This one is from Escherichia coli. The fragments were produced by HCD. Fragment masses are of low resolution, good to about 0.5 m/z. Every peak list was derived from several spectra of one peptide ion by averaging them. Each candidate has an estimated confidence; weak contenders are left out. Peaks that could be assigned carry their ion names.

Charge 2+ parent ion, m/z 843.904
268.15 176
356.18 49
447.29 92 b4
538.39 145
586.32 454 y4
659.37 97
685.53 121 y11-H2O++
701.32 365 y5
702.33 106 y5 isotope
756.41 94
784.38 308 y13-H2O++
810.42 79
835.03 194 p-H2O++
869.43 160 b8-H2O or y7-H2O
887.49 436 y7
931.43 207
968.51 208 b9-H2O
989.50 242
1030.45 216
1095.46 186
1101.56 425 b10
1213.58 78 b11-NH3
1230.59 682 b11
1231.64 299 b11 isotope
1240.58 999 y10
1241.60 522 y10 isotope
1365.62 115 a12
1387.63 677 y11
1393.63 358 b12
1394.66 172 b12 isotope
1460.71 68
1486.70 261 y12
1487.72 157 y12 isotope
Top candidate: TVVFHDTSVDEYFK
Posterior probability: 98%
Mods: none | Calculated mass: 1685.7937 Da | Bonds covered: 8 of 13